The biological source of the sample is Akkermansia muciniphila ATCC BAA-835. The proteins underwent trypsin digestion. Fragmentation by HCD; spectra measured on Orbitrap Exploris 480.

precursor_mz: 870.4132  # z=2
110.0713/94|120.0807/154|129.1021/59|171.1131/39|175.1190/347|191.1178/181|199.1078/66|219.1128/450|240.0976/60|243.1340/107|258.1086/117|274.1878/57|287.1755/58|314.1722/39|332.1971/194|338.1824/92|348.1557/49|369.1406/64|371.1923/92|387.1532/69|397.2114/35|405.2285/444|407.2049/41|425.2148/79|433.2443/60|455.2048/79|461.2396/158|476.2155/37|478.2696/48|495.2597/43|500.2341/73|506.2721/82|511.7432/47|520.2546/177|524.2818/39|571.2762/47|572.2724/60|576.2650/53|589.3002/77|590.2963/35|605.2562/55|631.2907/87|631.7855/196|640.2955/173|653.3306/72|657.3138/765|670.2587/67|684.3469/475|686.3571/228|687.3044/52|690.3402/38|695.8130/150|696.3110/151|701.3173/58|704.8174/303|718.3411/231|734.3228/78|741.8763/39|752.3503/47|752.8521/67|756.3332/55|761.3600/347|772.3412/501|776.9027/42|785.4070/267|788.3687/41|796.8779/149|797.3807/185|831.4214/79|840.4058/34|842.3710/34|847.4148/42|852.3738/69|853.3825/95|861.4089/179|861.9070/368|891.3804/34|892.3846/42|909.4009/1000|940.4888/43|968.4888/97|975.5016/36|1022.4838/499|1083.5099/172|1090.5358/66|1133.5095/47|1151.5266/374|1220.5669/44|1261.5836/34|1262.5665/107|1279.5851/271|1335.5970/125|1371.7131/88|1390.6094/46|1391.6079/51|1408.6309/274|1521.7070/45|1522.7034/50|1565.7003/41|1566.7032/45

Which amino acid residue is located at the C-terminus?
R (arginine).

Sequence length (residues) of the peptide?
Its length is 14 residues.

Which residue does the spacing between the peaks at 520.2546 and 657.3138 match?
The peaks are 137.0592 apart, matching histidine (H) with residue mass 137.0589.

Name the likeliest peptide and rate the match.
FAIEQEIHDHDMVR
Confidence: 0.99

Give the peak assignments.
- y1, 175.1190
- y2, 274.1878
- y3, 405.2285
- y4, 520.2546
- y5, 657.3138
- y6, 772.3412
- y7, 909.4009
- y7++, 455.2048
- y8, 1022.4838
- y8++, 511.7432
- y9, 1151.5266
- y9++, 576.2650
- y10, 1279.5851
- y10++, 640.2955
- y11, 1408.6309
- y11++, 704.8174
- y12, 1521.7070
- y12++, 761.3600
- y13++, 796.8779
- b2, 219.1128
- b3, 332.1971
- b4, 461.2396
- b5, 589.3002
- b6, 718.3411
- b7, 831.4214
- b8, 968.4888
- b9, 1083.5099
- b10, 1220.5669
- b11, 1335.5970
- b13, 1565.7003
- y9-H2O, 1133.5095
- y10-H2O, 1261.5836
- y10-NH3, 1262.5665
- y10-H2O++, 631.2907
- y10-NH3++, 631.7855
- y11-H2O, 1390.6094
- y11-NH3, 1391.6079
- y11-H2O++, 695.8130
- y11-NH3++, 696.3110
- y12-H2O++, 752.3503
- y12-NH3++, 752.8521
- y13-NH3++, 788.3687
- b5-NH3, 572.2724
- b6-NH3, 701.3173
- a2, 191.1178
- a4, 433.2443
- a8, 940.4888
- precursor-H2O++, 861.4089
- precursor-NH3++, 861.9070
- int. EQ-H2O, 240.0976
- int. IE, 243.1340
- int. EQ, 258.1086
- int. AIE, 314.1722
- int. EQE-H2O, 369.1406
- int. IEQ, 371.1923
- int. EQE, 387.1532
- int. IEQE, 500.2341
- immonium H, 110.0713
- immonium F, 120.0807
- y13++ iso1, 797.3807
- y12 iso1, 1522.7034
- b13 iso1, 1566.7032

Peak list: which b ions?
b2, b3, b4, b5, b6, b7, b8, b9, b10, b11 and b13.

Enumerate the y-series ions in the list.
y1, y2, y3, y4, y5, y6, y7, y8, y9, y10, y11, y12 and y13.